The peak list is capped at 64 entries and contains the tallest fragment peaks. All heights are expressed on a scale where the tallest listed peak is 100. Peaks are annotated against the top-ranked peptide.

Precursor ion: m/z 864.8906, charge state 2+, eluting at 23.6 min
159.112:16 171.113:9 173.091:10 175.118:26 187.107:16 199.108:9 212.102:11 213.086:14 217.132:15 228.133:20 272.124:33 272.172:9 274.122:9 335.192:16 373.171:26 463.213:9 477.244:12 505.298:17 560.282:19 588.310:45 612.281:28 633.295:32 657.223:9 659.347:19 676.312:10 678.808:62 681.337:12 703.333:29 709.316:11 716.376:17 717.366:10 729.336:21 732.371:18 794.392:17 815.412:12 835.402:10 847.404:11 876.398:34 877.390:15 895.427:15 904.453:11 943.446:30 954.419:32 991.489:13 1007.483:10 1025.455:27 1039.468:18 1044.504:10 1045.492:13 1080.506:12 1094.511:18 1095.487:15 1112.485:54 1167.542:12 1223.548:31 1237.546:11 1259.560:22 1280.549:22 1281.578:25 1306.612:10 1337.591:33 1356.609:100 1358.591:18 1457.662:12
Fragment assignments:
335.192	y3
505.298	y5
794.392	y8
954.419	y9
1025.455	y10
1112.485	y11
1259.560	y12
1356.609	y13
678.808	y13++
1457.662	y14
729.336	y14++
272.124	b3
373.171	b4
Candidate peptides:
1. AAETPFSAC(cam)SSDGLTSK	99%
Elemental formula: C71H113N19O29S; Precursor error: -0.3 ppm; Share of listed intensity explained: 34%; Neutral mass: 1727.767 Da; Residues whose order the peaks leave open: A1-E3, S10-D12, G13-L14, T15-K17

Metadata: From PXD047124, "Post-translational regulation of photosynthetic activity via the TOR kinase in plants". The specimen is from Nicotiana benthamiana. The sample: material: leaf; treatment: biotin labelling; time: 30 min; extract: streptavidin enrichment of biotinylated proteins. Enzyme used for proteolysis: trypsin. Mass spectrometer Q Exactive, fragmentation HCD.